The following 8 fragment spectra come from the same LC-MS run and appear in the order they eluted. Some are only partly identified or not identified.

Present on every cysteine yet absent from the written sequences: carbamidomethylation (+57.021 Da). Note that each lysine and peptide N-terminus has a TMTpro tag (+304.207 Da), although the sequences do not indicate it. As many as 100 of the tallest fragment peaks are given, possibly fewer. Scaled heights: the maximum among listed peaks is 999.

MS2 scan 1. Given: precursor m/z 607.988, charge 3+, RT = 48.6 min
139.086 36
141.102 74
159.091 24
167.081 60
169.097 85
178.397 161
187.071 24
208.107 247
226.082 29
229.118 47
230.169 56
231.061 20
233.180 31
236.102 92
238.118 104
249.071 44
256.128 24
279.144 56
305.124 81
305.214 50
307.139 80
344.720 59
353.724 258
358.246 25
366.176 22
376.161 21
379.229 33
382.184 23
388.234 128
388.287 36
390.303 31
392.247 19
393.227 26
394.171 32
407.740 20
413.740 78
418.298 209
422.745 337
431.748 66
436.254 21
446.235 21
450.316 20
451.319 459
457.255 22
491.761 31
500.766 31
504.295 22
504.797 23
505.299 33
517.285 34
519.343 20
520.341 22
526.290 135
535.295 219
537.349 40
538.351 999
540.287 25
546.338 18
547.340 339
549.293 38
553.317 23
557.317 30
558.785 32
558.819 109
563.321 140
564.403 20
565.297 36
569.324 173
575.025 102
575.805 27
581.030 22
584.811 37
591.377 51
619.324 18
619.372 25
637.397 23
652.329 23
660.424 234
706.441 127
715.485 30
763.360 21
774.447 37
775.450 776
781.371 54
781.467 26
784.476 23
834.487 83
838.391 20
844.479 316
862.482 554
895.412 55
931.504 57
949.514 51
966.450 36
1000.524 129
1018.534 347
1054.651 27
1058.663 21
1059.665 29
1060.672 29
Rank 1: IELDSSS(ph)PASK, probability 95%
PTMs: phosphorylation on S7
From protein: Cyclin-dependent kinase 2-interacting protein (CINP, Q9BW66)
Organism: Homo sapiens
Observed mass: 1820.942 Da
Ions assigned:
| m/z | ion |
|---|---|
| 141.102 | internal PA-28 |
| 169.097 | internal PA |
| 229.118 | internal LD |
| 238.118 | internal PAS-18 |
| 256.128 | internal PAS |
| 305.214 | tag ion |
| 344.720 | y4-18(2+) |
| 353.724 | y4(2+) |
| 388.234 | y5-98(2+) |
| 390.303 | a1 |
| 418.298 | b1 |
| 431.748 | y6-98(2+) |
| 451.319 | y1 |
| 519.343 | a2 |
| 520.341 | y2-18 |
| 538.351 | y2 |
| 547.340 | b2 |
| 591.377 | y3-18 |
| 660.424 | b3 |
| 706.441 | y4 |
| 775.450 | b4 |
| 834.487 | a5 |
| 844.479 | b5-18 |
| 862.482 | b5 |
| 931.504 | b6-18 |
| 949.514 | b6 |
| 1018.534 | b7-98 |

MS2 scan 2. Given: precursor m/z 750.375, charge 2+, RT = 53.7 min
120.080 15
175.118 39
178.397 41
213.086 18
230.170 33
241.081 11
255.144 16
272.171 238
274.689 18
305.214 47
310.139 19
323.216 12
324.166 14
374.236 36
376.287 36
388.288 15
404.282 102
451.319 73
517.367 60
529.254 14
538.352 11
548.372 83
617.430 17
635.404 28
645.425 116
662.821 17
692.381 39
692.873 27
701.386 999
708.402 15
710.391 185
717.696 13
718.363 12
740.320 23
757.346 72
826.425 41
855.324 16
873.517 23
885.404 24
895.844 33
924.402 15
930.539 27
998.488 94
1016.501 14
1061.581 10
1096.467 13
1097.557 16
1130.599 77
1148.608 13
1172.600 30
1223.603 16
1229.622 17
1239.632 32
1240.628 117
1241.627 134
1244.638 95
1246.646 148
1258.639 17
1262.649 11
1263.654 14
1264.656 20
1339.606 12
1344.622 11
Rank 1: VIQPMGMS(ph)PR, probability 99%
PTMs: phosphorylation on S8
From protein: Chaperone Ric-8A (RIC8A, Q9NPQ8)
Organism: Homo sapiens
Observed mass: 1498.735 Da
Ions assigned:
| m/z | ion |
|---|---|
| 175.118 | y1 |
| 255.144 | y2-17 |
| 272.171 | y2 |
| 305.214 | tag ion |
| 376.287 | a1 |
| 404.282 | b1 |
| 517.367 | b2 |
| 529.254 | y5-98 |
| 617.430 | a3 |
| 645.425 | b3 |
| 701.386 | parent-98(2+) |
| 757.346 | y7-98 |
| 855.324 | y7 |
| 873.517 | b5 |
| 885.404 | y8-98 |
| 930.539 | b6 |
| 998.488 | y9-98 |
| 1061.581 | b7 |
| 1096.467 | y9 |
| 1130.599 | b8-98 |

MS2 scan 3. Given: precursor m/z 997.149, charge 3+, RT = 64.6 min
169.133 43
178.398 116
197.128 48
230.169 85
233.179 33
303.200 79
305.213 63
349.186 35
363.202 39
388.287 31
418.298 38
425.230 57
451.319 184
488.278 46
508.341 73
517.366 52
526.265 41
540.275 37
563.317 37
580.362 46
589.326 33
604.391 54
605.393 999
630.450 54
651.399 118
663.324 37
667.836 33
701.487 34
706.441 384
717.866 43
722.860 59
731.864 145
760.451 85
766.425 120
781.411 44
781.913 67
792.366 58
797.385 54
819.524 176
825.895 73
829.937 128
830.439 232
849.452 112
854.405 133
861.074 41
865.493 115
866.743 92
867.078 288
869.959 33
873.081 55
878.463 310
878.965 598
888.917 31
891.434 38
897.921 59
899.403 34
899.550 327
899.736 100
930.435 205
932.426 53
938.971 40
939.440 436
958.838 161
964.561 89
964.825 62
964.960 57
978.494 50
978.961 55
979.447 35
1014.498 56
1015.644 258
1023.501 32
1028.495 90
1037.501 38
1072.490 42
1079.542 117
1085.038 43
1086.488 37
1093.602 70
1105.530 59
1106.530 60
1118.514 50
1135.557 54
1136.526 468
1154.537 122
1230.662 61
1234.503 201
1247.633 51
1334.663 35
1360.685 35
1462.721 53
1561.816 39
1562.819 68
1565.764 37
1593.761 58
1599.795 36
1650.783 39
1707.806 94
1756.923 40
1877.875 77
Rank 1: GGS(ph)TGGGGGFDPPPAYHEVVDAEK, probability 80%; alternatively GGST(ph)GGGGGFDPPPAYHEVVDAEK, probability 15%
The doubt is over which residue is modified.
From protein: Ubiquitin carboxyl-terminal hydrolase 24 (USP24, Q9UPU5)
Organism: Homo sapiens
Observed mass: 2988.425 Da
Ions assigned under the best match:
| m/z | ion |
|---|---|
| 305.213 | tag ion |
| 363.202 | internal PPPA |
| 451.319 | y1 |
| 488.278 | b3-98 |
| 526.265 | internal PPPAY |
| 580.362 | y2 |
| 589.326 | b4-98 |
| 651.399 | y3 |
| 663.324 | internal PPPAYH |
| 766.425 | y4 |
| 781.411 | y11(2+) |
| 781.913 | y11(2+) isotope |
| 829.937 | y12(2+) |
| 830.439 | y12(2+) isotope |
| 865.493 | y5 |
| 878.463 | y13(2+) |
| 878.965 | y13(2+) isotope |
| 964.561 | y6 |
| 1093.602 | y7 |
| 1136.526 | b11-98 |
| 1230.662 | y8 |
| 1234.503 | b11 |
| 1561.816 | y11 |
| 1562.819 | y11 isotope |

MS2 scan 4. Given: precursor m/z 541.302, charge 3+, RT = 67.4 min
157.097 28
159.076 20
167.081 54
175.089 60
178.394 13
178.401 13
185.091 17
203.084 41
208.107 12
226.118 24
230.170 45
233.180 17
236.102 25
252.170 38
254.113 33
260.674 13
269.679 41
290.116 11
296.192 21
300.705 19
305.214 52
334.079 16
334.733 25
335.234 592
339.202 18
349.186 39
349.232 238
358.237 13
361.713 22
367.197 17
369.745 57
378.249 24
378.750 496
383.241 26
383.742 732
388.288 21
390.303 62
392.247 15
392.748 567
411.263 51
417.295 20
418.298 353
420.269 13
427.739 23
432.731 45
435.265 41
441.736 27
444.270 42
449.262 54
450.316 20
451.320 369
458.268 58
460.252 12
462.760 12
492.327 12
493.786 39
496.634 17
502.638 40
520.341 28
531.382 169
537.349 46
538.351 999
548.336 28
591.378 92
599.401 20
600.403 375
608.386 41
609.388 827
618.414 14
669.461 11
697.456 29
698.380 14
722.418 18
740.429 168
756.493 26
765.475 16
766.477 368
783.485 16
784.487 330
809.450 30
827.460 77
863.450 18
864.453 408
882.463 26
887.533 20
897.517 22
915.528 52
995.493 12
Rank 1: ILS(ph)PSMASK, probability 99%
PTMs: phosphorylation on S3
From protein: Transforming acidic coiled-coil-containing protein 3 (TACC3, Q9Y6A5)
Organism: Homo sapiens
Observed mass: 1620.884 Da
Ions assigned:
| m/z | ion |
|---|---|
| 157.097 | internal PS-28 |
| 159.076 | internal AS |
| 167.081 | internal PS-18 |
| 175.089 | internal MA-28 |
| 185.091 | internal PS |
| 203.084 | internal MA |
| 260.674 | y2-18(2+) |
| 269.679 | y2(2+) |
| 290.116 | internal SMA |
| 296.192 | y3-18(2+) |
| 305.214 | tag ion |
| 361.713 | y4-18(2+) |
| 390.303 | a1 |
| 418.298 | b1 |
| 451.320 | y1 |
| 462.760 | y6(2+) |
| 520.341 | y2-18 |
| 531.382 | b2 |
| 538.351 | y2 |
| 591.378 | y3-18 |
| 600.403 | b3-98 |
| 609.388 | y3 |
| 697.456 | b4-98 |
| 698.380 | b3 |
| 722.418 | y4-18 |
| 740.429 | y4 |
| 784.487 | b5-98 |
| 809.450 | y5-18 |
| 827.460 | y5 |
| 864.453 | b5-18 |
| 882.463 | b5 |
| 915.528 | b6-98 |
| 995.493 | b6-18 |

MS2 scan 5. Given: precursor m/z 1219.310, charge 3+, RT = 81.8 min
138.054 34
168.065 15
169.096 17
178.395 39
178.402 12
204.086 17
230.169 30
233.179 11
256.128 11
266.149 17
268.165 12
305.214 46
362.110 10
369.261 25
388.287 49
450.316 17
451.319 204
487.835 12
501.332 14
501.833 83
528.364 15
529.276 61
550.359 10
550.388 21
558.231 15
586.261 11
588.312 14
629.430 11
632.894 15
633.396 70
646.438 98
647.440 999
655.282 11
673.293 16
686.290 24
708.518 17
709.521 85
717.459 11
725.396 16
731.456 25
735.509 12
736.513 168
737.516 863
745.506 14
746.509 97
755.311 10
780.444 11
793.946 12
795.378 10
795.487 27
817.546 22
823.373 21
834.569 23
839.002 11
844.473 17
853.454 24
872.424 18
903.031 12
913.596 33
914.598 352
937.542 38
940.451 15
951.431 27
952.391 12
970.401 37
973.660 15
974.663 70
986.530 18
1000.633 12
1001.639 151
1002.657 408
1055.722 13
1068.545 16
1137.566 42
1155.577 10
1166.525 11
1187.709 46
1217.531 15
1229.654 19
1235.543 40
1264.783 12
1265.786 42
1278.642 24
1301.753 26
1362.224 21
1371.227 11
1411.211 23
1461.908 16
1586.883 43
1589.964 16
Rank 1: KPPAPPS(ph)PVQSQS(ph)PSTNWSPAVPVK, probability 99%
PTMs: phosphorylation on S7 and phosphorylation on S13
From protein: Serine/arginine repetitive matrix protein 1 (SRRM1, Q8IYB3)
Organism: Homo sapiens
Observed mass: 3654.908 Da
Ions assigned:
| m/z | ion |
|---|---|
| 169.096 | internal PA |
| 256.128 | internal SPA |
| 266.149 | internal PPA |
| 268.165 | internal PAV |
| 305.214 | tag ion |
| 362.110 | internal PPS(ph) |
| 369.261 | b1(2+) |
| 451.319 | y1 |
| 501.833 | b4(2+) |
| 550.359 | b5(2+) |
| 550.388 | y2 |
| 558.231 | internal PPS(ph)PV |
| 586.261 | internal PSTNW |
| 629.430 | y3-18 |
| 633.396 | b7-98(2+) |
| 647.440 | y3 |
| 673.293 | internal PSTNWS |
| 686.290 | internal PPS(ph)PVQ |
| 709.521 | a1 |
| 731.456 | b9-98(2+) |
| 737.516 | b1 |
| 746.509 | y4 |
| 780.444 | b9(2+) |
| 793.946 | y12(2+) |
| 795.487 | b10-98(2+) |
| 817.546 | y5 |
| 834.569 | b2 |
| 839.002 | b11-98(2+) |
| 844.473 | b10(2+) |
| 903.031 | b12-98(2+) |
| 914.598 | y6 |
| 974.663 | a4 |
| 986.530 | b13-98(2+) |
| 1001.639 | y7 |
| 1002.657 | b4 |
| 1187.709 | y8 |
| 1265.786 | b7-98 |
| 1278.642 | y21-98(2+) |
| 1301.753 | y9 |
| 1461.908 | b9-98 |
| 1586.883 | y12 |
| 1589.964 | b10-98 |

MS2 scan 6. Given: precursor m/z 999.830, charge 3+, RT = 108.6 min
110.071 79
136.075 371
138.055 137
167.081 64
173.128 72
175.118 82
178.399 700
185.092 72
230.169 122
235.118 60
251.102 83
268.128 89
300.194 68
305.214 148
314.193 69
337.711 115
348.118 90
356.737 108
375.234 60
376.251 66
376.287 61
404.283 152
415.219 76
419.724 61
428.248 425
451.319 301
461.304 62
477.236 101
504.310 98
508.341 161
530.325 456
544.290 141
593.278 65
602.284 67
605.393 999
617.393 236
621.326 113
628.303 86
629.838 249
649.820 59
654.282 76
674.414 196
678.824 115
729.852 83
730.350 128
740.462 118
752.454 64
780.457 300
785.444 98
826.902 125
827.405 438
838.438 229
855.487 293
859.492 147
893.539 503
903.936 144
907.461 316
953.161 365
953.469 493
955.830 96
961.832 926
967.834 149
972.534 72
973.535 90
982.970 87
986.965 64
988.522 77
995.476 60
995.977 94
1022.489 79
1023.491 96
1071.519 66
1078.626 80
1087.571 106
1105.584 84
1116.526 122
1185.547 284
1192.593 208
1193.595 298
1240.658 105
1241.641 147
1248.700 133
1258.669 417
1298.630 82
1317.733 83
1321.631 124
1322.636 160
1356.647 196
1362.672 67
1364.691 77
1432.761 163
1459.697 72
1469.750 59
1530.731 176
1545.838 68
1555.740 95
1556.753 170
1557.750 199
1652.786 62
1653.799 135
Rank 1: AQLYLPSTS(ph)PPHEGLDGFAQELSR, probability 65%; alternatively AQLYLPS(ph)TSPPHEGLDGFAQELSR, probability 25%; alternatively AQLYLPST(ph)SPPHEGLDGFAQELSR, probability 10%
The doubt is over which residue is modified.
From protein: Centrobin (CNTROB, Q8N137)
Organism: Homo sapiens
Observed mass: 2996.468 Da
Ions assigned under the best match:
| m/z | ion |
|---|---|
| 110.071 | H immonium |
| 136.075 | Y immonium |
| 175.118 | y1 |
| 305.214 | tag ion |
| 375.234 | y3 |
| 376.251 | b1 |
| 504.310 | b2 |
| 617.393 | b3 |
| 729.852 | y13(2+) |
| 730.350 | y13(2+) isotope |
| 780.457 | b4 |
| 826.902 | y15(2+) |
| 893.539 | b5 |
| 907.461 | y8 |
| 1022.489 | y9 |
| 1023.491 | y9 isotope |
| 1192.593 | y11 |
| 1193.595 | y11 isotope |
| 1321.631 | y12 |
| 1322.636 | y12 isotope |
| 1555.740 | y14 |
| 1556.753 | y14 isotope |
| 1557.750 | y14 2nd isotope |
| 1652.786 | y15 |

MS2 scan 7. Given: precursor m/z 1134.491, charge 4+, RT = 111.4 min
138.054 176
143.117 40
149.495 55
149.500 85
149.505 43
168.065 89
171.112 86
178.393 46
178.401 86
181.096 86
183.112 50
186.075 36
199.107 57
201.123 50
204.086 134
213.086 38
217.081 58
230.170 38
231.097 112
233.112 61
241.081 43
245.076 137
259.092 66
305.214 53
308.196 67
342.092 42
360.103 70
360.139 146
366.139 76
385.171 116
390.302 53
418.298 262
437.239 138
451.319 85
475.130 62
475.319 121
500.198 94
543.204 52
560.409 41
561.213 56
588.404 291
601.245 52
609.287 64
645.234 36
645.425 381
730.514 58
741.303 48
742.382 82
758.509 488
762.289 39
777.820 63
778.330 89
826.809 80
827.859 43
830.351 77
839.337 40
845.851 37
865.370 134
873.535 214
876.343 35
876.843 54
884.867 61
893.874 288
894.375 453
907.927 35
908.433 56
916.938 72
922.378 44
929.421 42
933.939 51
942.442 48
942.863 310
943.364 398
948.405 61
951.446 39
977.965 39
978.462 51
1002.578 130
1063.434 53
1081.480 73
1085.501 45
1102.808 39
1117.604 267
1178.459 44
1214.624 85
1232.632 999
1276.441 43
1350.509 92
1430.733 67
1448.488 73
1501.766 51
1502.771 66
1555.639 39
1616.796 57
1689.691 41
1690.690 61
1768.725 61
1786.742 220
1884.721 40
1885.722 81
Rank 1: LGLGIDEDDPTADDTSAAVTEEMPPLEGDDDT(ph)SRMEEVD, probability 90%; alternatively LGLGIDEDDPTADDTSAAVTEEMPPLEGDDDTS(ph)RMEEVD, probability 10%
The doubt is over which residue is modified.
PTMs: phosphorylation on T32
From protein: Heat shock protein HSP 90-alpha (HSP90AA1, P07900)
Organism: Homo sapiens
Observed mass: 4533.935 Da
Ions assigned under the best match:
| m/z | ion |
|---|---|
| 143.117 | internal GL-28 |
| 171.112 | internal GL |
| 181.096 | internal PT-18 |
| 183.112 | internal VT-18 |
| 199.107 | internal PT |
| 201.123 | internal VT |
| 213.086 | internal DP |
| 217.081 | internal DT |
| 231.097 | internal TE |
| 233.112 | y2 |
| 241.081 | internal EE-18 |
| 245.076 | internal DE |
| 259.092 | internal EE |
| 305.214 | tag ion |
| 308.196 | internal PPL |
| 342.092 | internal DED-18 |
| 360.103 | internal DED |
| 360.139 | internal TEE |
| 385.171 | internal DPTA |
| 390.302 | a1 |
| 418.298 | b1 |
| 437.239 | internal PPLE |
| 475.130 | internal DEDD |
| 475.319 | b2 |
| 500.198 | internal PTADD |
| 560.409 | a3 |
| 588.404 | b3 |
| 601.245 | internal PTADDT |
| 609.287 | internal PPLEGD |
| 645.425 | b4 |
| 730.514 | a5 |
| 758.509 | b5 |
| 865.370 | y7 |
| 873.535 | b6 |
| 893.874 | y16-98(2+) |
| 894.375 | y16-98(2+) isotope |
| 942.863 | y16(2+) |
| 943.364 | y16(2+) isotope |
| 948.405 | y8-98 |
| 1002.578 | b7 |
| 1063.434 | y9-98 |
| 1117.604 | b8 |
| 1178.459 | y10-98 |
| 1214.624 | b9-18 |
| 1232.632 | b9 |
| 1276.441 | y10 |
| 1350.509 | y12-98 |
| 1430.733 | b11 |
| 1448.488 | y12 |
| 1501.766 | b12 |
| 1502.771 | b12 isotope |
| 1616.796 | b13 |
| 1689.691 | y15-98 |
| 1690.690 | y15-98 isotope |
| 1786.742 | y16-98 |
| 1884.721 | y16 |
| 1885.722 | y16 isotope |

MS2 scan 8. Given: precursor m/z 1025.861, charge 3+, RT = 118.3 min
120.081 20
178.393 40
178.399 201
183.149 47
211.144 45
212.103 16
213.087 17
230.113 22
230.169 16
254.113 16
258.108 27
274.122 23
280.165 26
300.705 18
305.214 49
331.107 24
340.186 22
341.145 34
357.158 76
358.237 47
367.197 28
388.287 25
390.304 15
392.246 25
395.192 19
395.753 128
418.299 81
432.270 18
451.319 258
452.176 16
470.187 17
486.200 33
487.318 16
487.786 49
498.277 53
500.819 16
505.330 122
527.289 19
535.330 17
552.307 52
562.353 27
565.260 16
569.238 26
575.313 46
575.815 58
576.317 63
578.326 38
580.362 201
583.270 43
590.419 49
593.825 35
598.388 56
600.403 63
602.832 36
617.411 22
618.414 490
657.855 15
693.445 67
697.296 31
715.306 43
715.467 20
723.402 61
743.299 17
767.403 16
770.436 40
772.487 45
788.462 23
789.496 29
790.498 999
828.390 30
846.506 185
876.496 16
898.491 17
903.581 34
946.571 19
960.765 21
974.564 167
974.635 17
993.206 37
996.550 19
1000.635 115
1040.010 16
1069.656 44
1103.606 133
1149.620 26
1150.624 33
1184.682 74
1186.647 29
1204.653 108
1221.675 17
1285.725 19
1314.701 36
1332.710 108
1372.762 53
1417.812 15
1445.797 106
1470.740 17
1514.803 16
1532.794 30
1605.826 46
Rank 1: LSLPMQETQLCSTDS(ph)PLPLEK, probability 99%
PTMs: phosphorylation on S15
From protein: Golgin subfamily A member 3 (GOLGA3, Q08378)
Organism: Homo sapiens
Observed mass: 3074.561 Da
Ions assigned:
| m/z | ion |
|---|---|
| 183.149 | internal LP-28 |
| 211.144 | internal LP |
| 212.103 | internal TQ-18 |
| 230.113 | internal TQ |
| 258.108 | internal QE |
| 274.122 | internal LC |
| 305.214 | tag ion |
| 340.186 | internal PLE |
| 357.158 | internal PMQ |
| 390.304 | a1 |
| 395.753 | y4(2+) |
| 418.299 | b1 |
| 451.319 | y1 |
| 486.200 | internal PMQE |
| 487.318 | b2-18 |
| 500.819 | y6(2+) |
| 505.330 | b2 |
| 535.330 | y7-98(2+) |
| 562.353 | y2-18 |
| 575.313 | y7-18(2+) |
| 575.815 | y7-18(2+) isotope |
| 576.317 | y7-18(2+) 2nd isotope |
| 580.362 | y2 |
| 590.419 | a3 |
| 600.403 | b3-18 |
| 618.414 | b3 |
| 693.445 | y3 |
| 715.306 | internal PMQETQ |
| 715.467 | b4 |
| 772.487 | y4-18 |
| 790.498 | y4 |
| 846.506 | b5 |
| 903.581 | y5 |
| 946.571 | a6 |
| 974.564 | b6 |
| 993.206 | parent-98(3+) |
| 1000.635 | y6 |
| 1069.656 | y7-98 |
| 1103.606 | b7 |
| 1149.620 | y7-18 |
| 1150.624 | y7-18 isotope |
| 1184.682 | y8-98 |
| 1186.647 | b8-18 |
| 1204.653 | b8 |
| 1285.725 | y9-98 |
| 1314.701 | b9-18 |
| 1332.710 | b9 |
| 1372.762 | y10-98 |
| 1445.797 | b10 |
| 1470.740 | y10 |
| 1532.794 | y11-98 |
| 1605.826 | b11 |

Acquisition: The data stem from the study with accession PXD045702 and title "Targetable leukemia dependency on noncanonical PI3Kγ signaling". The material is from Homo sapiens. The study examines the dependency of acute leukemia cells on noncanonical PI3Kγ signaling, including PAK1 as a substrate, and the effects of the PI3Kγ inhibitor eganelisib. These runs are two injections of one TMTpro-18plex multiplexed phosphopeptide-enriched sample, so the conditions are mixed within each run. Urea lysis, reduction/alkylation, LysC/trypsin digestion, TMTpro-18plex labelling, Fe-NTA phosphopeptide enrichment (mini-phos), StageTip desalting; nanoLC on Accucore C18 column, Orbitrap Fusion Lumos with FAIMSpro, high-resolution MS2. Conditions of this sample: extract: phosphopeptide enrichment (Fe-NTA). The proteins had been digested by trypsin. The instrument in this experiment was Orbitrap Fusion Lumos; ions were fragmented by HCD.